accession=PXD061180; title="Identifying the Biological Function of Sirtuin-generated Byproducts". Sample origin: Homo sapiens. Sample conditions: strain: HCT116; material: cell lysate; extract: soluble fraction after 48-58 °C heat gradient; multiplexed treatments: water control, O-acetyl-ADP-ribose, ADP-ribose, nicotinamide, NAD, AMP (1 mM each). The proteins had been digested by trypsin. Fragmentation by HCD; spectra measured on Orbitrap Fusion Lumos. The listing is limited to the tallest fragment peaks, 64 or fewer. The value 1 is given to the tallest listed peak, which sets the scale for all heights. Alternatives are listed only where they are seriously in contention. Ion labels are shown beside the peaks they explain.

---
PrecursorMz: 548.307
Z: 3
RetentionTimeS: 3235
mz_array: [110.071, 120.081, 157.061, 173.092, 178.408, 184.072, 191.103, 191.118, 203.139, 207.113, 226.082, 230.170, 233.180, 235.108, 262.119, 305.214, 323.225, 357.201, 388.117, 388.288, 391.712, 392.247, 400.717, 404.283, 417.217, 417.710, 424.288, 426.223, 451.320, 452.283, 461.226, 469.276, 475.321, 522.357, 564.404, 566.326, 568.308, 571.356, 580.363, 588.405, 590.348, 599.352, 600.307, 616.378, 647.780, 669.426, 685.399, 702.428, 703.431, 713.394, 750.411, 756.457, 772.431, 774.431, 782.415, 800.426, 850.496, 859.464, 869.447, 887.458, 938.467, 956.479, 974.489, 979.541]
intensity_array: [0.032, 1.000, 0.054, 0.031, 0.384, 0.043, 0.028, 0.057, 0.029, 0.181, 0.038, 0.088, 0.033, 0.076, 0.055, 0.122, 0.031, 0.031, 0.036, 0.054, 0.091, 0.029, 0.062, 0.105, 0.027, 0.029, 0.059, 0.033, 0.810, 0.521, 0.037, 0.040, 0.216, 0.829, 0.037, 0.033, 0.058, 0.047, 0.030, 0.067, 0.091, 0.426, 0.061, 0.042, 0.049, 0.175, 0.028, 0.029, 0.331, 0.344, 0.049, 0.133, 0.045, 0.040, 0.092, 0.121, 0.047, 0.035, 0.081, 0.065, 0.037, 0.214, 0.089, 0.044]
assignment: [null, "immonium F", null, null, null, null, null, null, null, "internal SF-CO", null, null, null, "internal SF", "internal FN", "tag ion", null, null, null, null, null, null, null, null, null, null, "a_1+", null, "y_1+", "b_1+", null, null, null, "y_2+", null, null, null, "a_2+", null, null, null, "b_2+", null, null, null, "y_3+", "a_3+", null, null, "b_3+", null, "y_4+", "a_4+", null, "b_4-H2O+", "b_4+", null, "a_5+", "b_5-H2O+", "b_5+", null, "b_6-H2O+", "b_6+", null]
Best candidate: [TMTpro]-FFNSSSFAK[TMTpro], 99%
Mods: a TMTpro tag on the N-terminus and a TMTpro tag on K9; Chemical formula: C65[13C]14H117N13[15N]4O20; Backbone bonds with an ion: 8 of 8; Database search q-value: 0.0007; Protein: Protein ITPRID2 (ITPRID2, P28290); Observed mass: 1641.899 Da; Stretches of unproven order: none